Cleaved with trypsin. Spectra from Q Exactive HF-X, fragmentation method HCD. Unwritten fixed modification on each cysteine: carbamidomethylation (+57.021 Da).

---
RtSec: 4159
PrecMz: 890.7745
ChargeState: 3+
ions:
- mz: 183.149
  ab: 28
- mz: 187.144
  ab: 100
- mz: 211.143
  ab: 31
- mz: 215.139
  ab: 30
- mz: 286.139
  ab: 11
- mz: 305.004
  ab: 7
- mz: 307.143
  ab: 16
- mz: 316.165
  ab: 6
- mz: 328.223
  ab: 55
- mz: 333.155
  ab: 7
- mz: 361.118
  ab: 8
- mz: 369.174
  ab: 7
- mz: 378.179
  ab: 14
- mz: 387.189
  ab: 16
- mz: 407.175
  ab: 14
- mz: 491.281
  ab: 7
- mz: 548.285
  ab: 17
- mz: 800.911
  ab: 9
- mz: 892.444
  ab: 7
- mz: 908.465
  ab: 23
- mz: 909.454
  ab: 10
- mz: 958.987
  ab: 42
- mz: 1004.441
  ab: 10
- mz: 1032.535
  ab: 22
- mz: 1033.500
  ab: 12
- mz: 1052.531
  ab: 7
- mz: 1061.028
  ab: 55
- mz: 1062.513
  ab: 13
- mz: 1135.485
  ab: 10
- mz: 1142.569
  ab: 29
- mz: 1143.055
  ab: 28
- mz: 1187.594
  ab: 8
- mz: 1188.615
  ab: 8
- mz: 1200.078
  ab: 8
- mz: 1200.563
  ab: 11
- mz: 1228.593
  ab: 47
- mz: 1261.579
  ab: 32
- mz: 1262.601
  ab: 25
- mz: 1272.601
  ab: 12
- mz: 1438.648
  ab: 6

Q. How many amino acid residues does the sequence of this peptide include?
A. It has 25 residues.

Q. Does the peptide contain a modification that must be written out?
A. Nope.

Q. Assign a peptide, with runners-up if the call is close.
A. TLGDYGFTSQTARPQSPAMIGLACK (prob. 0.99)

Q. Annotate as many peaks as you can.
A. 187.144 (a2+); 215.139 (b2+); 286.139 (internal-LGD); 307.143 (y2+); 369.174 (b4-H2O+); 378.179 (y3+); 387.189 (b4+); 548.285 (y5+); 800.911 (y15++); 908.465 (y17++); 958.987 (y18++); 1032.535 (y19++); 1052.531 (y20-NH3++); 1061.028 (y20++); 1142.569 (y21++); 1200.078 (y22++); 1228.593 (y23++); 1262.601 (b24++)

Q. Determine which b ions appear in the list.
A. b2, b4 and b24.

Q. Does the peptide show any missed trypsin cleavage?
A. No site was missed.

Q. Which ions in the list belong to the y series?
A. y2, y3, y5, y15, y17, y18, y19, y20, y21, y22 and y23.

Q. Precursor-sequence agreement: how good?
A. The expected m/z is 890.7720, making the error +2.8 ppm.